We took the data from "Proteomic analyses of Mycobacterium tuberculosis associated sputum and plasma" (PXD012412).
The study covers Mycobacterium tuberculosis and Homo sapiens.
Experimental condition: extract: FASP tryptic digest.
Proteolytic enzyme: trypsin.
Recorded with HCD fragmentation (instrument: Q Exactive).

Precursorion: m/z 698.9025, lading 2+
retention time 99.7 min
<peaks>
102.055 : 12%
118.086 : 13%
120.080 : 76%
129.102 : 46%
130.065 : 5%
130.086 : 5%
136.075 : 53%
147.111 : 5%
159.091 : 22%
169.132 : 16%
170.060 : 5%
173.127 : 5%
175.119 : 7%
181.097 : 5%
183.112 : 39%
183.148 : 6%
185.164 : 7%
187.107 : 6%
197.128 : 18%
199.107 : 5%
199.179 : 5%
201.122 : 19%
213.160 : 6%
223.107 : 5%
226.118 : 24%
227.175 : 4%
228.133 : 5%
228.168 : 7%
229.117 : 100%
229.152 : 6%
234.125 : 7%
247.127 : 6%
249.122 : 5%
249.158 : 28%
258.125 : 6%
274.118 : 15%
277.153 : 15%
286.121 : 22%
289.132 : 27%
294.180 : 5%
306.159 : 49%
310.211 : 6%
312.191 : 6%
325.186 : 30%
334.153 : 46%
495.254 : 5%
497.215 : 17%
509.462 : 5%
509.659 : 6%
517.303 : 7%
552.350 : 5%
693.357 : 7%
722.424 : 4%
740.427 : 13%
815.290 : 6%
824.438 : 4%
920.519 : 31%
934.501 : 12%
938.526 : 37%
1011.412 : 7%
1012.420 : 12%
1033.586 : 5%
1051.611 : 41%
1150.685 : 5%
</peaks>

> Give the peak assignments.
102.055 -> immonium E, 118.086 -> y1, 228.168 -> b2, 229.117 -> y2-18, 247.127 -> y2, 294.180 -> int. PTL-18, 312.191 -> int. PTL, 325.186 -> int. VPQ, 517.303 -> b10-18^2+, 552.350 -> b5, 722.424 -> b7-18, 740.427 -> b7, 920.519 -> b9-18, 938.526 -> b9, 1033.586 -> b10-18, 1051.611 -> b10, 1150.685 -> b11

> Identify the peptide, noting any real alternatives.
* KVPQVSTPTLVEV, 99%

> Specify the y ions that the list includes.
y1 and y2.